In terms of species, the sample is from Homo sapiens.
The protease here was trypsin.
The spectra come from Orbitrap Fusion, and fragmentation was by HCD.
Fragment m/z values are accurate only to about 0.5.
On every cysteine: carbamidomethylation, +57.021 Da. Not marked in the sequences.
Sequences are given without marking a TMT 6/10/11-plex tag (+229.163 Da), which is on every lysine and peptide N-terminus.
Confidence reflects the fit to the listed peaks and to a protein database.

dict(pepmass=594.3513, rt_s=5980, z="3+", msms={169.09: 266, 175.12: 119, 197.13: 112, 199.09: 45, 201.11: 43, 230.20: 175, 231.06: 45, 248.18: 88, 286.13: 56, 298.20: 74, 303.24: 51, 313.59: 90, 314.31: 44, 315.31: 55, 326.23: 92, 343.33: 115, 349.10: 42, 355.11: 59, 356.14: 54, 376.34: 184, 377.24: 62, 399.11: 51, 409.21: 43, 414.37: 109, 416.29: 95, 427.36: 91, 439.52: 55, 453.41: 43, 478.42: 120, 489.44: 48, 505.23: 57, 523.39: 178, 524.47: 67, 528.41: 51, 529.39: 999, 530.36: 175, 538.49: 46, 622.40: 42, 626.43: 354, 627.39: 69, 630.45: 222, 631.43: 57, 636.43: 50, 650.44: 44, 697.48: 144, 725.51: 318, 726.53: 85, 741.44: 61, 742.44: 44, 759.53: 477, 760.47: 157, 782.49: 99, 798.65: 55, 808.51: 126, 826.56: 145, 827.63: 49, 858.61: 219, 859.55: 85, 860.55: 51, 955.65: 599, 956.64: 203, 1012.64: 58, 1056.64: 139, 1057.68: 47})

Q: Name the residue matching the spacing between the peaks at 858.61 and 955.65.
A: Delta = 97.04; match: proline (P) (residue mass 97.05).

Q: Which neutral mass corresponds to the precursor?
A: 1780.032 Da, calculated as (m/z − 1.00728) × 3.

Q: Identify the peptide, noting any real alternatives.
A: LADPVTPVETILQR
Certainty: almost certain, 99%

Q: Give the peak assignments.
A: y1+ at 175.12 | y2+ at 303.24 | y3+ at 416.29 | y5+ at 630.45 | y6+ at 759.53 | y7+ at 858.61 | y8+ at 955.65 | y8++ at 478.42 | y9+ at 1056.64 | b1+ at 343.33 | b2+ at 414.37 | b4+ at 626.43 | b5+ at 725.51 | b6+ at 826.56 | y6-H2O+ at 741.44 | b6-H2O+ at 808.51 | b7-H2O++ at 453.41 | a1+ at 315.31 | a5+ at 697.48 | y4+ or b3+ at 529.39 | b4+ isotope at 627.39 | y5+ isotope at 631.43 | b5+ isotope at 726.53 | y6+ isotope at 760.47 | b6+ isotope at 827.63 | y7+ isotope at 859.55 | y8+ isotope at 956.64 | y9+ isotope at 1057.68